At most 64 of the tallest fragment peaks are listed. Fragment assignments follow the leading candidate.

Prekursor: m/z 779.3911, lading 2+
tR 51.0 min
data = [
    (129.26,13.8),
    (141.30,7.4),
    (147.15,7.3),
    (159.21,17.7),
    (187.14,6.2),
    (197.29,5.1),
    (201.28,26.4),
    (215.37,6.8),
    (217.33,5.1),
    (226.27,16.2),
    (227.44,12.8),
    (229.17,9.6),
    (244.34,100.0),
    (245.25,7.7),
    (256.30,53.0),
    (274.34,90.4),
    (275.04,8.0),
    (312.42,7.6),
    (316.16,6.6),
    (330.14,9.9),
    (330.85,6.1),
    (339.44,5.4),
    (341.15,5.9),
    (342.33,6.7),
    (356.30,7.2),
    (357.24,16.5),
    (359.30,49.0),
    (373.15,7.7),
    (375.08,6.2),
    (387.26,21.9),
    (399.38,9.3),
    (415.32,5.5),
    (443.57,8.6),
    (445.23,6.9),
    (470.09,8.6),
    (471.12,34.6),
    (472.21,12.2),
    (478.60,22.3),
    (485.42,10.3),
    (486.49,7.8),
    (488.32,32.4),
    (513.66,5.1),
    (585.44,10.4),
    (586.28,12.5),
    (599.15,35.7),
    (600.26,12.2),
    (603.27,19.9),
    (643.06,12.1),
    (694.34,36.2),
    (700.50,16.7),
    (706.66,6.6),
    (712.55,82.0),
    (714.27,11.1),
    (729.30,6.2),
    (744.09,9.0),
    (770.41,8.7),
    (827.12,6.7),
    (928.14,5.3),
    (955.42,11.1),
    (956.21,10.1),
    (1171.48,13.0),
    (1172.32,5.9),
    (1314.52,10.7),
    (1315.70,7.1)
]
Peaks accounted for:
- 147.15: y1 +K
- 244.34: y2 +P
- 357.24: y3 +I
- 485.42: y4 +K
- 729.30: y6 +ED
- 955.42: y8 +PE
- 478.60: y8²⁺
- 1171.48: y10 +TD
- 643.06: y11²⁺ +I
- 744.09: y13²⁺ +SD
- 159.21: b2 +AS
- 274.34: b3 +D
- 387.26: b4 +I
- 488.32: b5 +T
- 603.27: b6 +D
- 1314.52: b12
- 129.26: y1-H2O
- 226.27: y2-H2O
- 339.44: y3-H2O
- 141.30: b2-H2O
- 256.30: b3-H2O
- 585.44: b6-H2O
- 359.30: a4
- 586.28: y10²⁺ or b6-NH3
- 700.50: b7 or y12²⁺
- 770.41: p-H2O²⁺
- 1172.32: y10 isotope
- 1315.70: b12 isotope
ID: ASDITDPEEDKIPK
Match confidence: 0.99
Elemental formula: C66H108N16O27
Mass error: +6.8 ppm
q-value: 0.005
Organism: Mus musculus
Measured neutral mass: 1556.768 Da
Cleavage: one end was not made by the enzyme
Order not shown by the fragments: P7-E8, E9-D10

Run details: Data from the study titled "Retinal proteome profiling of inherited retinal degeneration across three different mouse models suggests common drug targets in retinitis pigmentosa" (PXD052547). Organism: Mus musculus. Sample details: material: retina; genotype: RhoP23H/WT heterozygous; health: retinitis pigmentosa model (autosomal dominant). Proteolytic enzyme: trypsin. For these measurements the instrument was Orbitrap Fusion Lumos and fragmentation was done by HCD. Low-resolution MS/MS; allow 0.5 m/z on fragment masses.